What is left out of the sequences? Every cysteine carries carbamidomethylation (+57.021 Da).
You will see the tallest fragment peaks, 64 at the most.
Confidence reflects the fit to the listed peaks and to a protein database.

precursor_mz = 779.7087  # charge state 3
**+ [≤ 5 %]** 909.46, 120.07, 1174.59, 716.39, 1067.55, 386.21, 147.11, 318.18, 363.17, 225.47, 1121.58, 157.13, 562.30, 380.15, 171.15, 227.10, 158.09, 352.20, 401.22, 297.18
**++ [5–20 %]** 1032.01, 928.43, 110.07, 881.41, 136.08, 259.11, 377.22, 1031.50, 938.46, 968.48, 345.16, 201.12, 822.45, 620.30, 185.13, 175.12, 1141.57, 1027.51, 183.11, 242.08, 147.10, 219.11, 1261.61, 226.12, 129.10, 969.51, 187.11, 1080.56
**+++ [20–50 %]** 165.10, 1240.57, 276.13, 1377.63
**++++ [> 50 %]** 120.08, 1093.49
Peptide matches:
  FQSVGNITLHFPDNFGADTTR [0.90]
Mods: none
Calculated monoisotopic mass: 2336.1186 Da
Mass error: -6.1 ppm
Backbone bonds with an ion: 11 of 20
Species: Solanum lycopersicum
Neutral mass: 2336.104 Da
Stretches of unproven order: F1-Q2, G5-L9, P12-D13, N14-F15, G16-D18
Assigned peaks: immonium H at 110.07, immonium F at 120.08, y1-NH3 at 158.09, y1 at 175.12, int(SV) at 187.11, b2-NH3 at 259.11, b2 at 276.13, b3-H2O at 345.16, int(TLH) at 352.20, b3 at 363.17, y3 at 377.22, int(GNIT) at 386.21, y6 at 620.30, y8 at 881.41, y17 2+ at 938.46, b19 2+ at 1031.50, b19 2+ M+1 at 1032.01, b10-NH3 at 1080.56, y10 at 1093.49, y11 at 1240.57, y12 at 1377.63

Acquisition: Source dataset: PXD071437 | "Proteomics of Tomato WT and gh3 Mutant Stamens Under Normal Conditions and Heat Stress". The sample is from Solanum lycopersicum. Conditions of this sample: strain: Micro-Tom; material: stamens from 10 mm floral buds. Digest: trypsin. Note that the instrument was Q Exactive.